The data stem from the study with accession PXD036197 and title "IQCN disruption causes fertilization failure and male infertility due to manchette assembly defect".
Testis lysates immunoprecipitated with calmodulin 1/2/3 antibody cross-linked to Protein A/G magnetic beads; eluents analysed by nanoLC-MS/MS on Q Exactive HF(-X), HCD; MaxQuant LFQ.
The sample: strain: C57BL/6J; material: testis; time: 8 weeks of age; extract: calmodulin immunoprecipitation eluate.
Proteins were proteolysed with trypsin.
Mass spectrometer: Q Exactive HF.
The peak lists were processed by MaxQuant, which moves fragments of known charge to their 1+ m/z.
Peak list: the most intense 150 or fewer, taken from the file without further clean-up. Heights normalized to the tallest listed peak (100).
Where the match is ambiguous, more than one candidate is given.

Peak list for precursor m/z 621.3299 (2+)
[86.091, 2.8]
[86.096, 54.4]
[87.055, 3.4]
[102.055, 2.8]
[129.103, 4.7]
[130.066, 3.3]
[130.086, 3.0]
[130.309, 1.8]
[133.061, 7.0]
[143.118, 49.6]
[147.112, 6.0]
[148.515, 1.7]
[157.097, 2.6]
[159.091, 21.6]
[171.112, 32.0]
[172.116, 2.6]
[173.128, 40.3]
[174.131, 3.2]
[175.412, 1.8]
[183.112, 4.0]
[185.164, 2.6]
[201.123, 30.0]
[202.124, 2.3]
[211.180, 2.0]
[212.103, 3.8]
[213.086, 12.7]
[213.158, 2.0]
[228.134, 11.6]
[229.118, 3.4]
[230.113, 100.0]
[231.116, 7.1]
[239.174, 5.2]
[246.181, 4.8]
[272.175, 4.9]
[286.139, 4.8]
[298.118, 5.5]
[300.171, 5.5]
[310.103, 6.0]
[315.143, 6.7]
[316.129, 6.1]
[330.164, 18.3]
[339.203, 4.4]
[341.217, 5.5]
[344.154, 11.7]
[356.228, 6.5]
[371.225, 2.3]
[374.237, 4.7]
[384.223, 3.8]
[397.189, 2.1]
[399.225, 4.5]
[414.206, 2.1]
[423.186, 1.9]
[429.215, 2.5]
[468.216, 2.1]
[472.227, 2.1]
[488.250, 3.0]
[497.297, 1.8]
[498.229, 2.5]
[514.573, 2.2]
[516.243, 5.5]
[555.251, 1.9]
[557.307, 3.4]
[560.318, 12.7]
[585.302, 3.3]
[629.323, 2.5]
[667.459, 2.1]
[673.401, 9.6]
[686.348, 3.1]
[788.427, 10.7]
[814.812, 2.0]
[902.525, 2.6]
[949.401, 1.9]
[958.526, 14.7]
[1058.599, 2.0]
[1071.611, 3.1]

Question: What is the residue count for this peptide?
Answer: Length: 11 residues.

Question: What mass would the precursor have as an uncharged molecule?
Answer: Subtract 1.00728 from the m/z and multiply the result by 2: 1240.645 Da.

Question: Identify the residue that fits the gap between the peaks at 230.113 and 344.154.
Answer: Gap: 114.041 | Match: asparagine (N) | Residue mass: 114.043

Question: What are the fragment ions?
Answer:
| m/z | ion |
|---|---|
| 133.061 | y1 +N |
| 230.113 | y2 +P |
| 344.154 | y3 +N |
| 201.123 | b2 +SL |
| 330.164 | b3 +E |
| 516.243 | b4 +W |
| 629.323 | b5 +I |
| 686.348 | b6 +G |
| 212.103 | y2-H2O |
| 213.086 | y2-NH3 |
| 183.112 | b2-H2O |
| 498.229 | b4-H2O |
| 173.128 | a2 |
| 488.250 | a4 |
| 129.103 | internal-GV-CO |
| 143.118 | internal-IG-CO |
| 157.097 | internal-GV |
| 171.112 | internal-IG |
| 185.164 | internal-VI-CO |
| 213.158 | internal-VI |
| 228.134 | internal-IN |
| 272.175 | internal-WI-CO |
| 298.118 | internal-EW-H2O |
| 300.171 | internal-WI |
| 316.129 | internal-EW |
| 384.223 | internal-GVIN |
| 429.215 | internal-LEW |
| 86.096 | imm(L/I) |
| 87.055 | imm(N) |
| 102.055 | imm(E) |
| 159.091 | imm(W) |
| 172.116 | internal-IG 13C |
| 174.131 | a2 13C |
| 202.124 | b2 13C |
| 231.116 | y2 13C |

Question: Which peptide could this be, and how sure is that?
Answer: SLEWIGVINPN
Confidence: 0.99

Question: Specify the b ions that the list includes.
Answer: b2, b3, b4, b5 and b6.

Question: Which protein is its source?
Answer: Immunoglobulin heavy variable 1-39 (Ighv1-39, A0A075B5V5), residues 63 to 73; it is shared, with other genes numbering 1.

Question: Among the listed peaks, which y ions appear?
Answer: y1, y2 and y3.

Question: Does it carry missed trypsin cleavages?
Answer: There are none.